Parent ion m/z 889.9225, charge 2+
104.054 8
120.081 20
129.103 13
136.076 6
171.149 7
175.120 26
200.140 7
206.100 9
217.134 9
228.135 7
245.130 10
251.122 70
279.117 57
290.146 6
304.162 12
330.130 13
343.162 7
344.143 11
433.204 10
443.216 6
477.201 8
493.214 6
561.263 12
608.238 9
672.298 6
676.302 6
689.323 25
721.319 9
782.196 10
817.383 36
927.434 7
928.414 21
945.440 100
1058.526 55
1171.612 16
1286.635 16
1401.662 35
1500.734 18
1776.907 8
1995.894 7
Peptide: MFVDDLIQQQQEER, probability 0.99
Mass error: -0.0 ppm
Backbone bonds with an ion: 12 of 13
Taxon: Trypanosoma brucei
Observed mass: 1777.830 Da
Labelled peaks: {"y1": 175.120, "y2": 304.162, "y3": 433.204, "y4": 561.263, "y5": 689.323, "y6": 817.383, "y7": 945.440, "y8": 1058.526, "y9": 1171.612, "y10": 1286.635, "y11": 1401.662, "y12": 1500.734, "b2": 279.117, "b4": 493.214, "b5": 608.238, "b6": 721.319, "y5-NH3": 672.298, "y7-H2O": 927.434, "y7-NH3": 928.414, "a2": 251.122, "int. VDD": 330.130, "int. DDL": 344.143, "int. VDDL": 443.216, "int. FVDD": 477.201, "imm. M": 104.054, "imm. F": 120.081}

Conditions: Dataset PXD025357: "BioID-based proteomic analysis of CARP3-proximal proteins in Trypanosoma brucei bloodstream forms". Origin (species): Trypanosoma brucei. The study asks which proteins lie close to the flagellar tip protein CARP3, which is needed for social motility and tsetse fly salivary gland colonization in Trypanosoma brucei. Enzymatic digestion was performed using trypsin. Instrument of acquisition: Q Exactive. Peaks come from MaxQuant's processed lists, in which most multiply charged fragments are given as 1+.